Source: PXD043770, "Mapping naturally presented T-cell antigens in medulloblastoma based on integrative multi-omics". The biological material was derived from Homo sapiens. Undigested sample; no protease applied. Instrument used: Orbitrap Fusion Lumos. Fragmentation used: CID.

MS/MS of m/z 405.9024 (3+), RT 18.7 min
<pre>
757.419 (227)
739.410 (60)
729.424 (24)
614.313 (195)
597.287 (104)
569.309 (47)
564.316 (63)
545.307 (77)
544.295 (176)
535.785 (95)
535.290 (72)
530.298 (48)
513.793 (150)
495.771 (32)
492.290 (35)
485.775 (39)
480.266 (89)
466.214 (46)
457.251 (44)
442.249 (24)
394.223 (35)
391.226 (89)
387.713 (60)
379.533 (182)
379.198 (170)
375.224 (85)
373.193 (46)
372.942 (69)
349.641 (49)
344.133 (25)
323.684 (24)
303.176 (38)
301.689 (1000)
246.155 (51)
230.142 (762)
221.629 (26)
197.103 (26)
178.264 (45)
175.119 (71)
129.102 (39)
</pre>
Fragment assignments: y1 +R = 175.12; y2 +A = 246.16; y4 2+ +GR = 230.14; y7 2+ +VSE = 387.71; b7 = 757.42; b9 2+ +GR = 485.78; y4-NH3 = 442.25; y4-NH3 2+ = 221.63; y7-NH3 2+ = 379.20; y8-NH3 2+ = 457.25; y9-NH3 2+ = 513.79; y10-NH3 2+ = 564.32; b7-H2O = 739.41; a7 = 729.42
Best hit: ATLRVSEGRAR (confidence 90%)
Monoisotopic mass: 1214.6844 Da; Precursor error: +0.8 ppm; Matched intensity: 39%; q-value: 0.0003; Protein match: Leucine zipper putative tumor suppressor 2 (LZTS2, Q9BRK4); Residues: 483-493; Species: Homo sapiens; Observed mass: 1214.685 Da